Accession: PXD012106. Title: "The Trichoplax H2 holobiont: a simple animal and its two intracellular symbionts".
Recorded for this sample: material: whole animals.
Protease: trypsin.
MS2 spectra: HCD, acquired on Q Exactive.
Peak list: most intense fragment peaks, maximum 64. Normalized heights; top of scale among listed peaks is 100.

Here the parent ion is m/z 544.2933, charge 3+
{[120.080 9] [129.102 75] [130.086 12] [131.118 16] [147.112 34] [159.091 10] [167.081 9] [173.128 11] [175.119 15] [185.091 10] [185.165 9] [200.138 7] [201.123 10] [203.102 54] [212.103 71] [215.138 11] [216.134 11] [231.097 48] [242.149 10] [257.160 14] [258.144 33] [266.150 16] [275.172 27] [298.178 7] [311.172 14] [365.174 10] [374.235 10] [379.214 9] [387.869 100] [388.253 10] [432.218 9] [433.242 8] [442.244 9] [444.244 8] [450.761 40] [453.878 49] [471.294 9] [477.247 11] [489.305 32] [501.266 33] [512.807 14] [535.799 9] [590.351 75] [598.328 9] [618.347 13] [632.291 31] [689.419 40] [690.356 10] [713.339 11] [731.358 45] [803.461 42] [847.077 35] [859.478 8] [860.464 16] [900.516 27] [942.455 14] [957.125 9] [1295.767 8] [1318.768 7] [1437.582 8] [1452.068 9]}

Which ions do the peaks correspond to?
147.112 y1, 275.172 y2, 388.253 y3, 489.305 y4, 590.351 y5, 689.419 y6, 803.461 y7, 900.516 y8, 450.761 y8^2, 231.097 b2, 632.291 b6, 731.358 b7, 942.455 b9, 129.102 y1-18, 130.086 y1-17, 257.160 y2-18, 258.144 y2-17, 471.294 y4-18, 442.244 y8-17^2, 203.102 a2, 173.128 VT-28 internal, 200.138 KA internal, 201.123 VT internal, 212.103 PN internal, 215.138 TI internal, 216.134 SK internal, 242.149 IQ internal, 311.172 VPN internal, 444.244 TTIQ internal

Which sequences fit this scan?
TESKADVPNVTTIQK, confident, 99%

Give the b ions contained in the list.
b2, b6, b7 and b9.

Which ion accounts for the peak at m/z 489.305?
Assignment for m/z 489.305: y4, i.e. the last 4 residues (TIQK), charge 1+.

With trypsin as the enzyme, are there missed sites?
Count: 1. Location: after K4.

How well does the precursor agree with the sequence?
The error is +0.4 ppm, given a calculated m/z of 544.2931.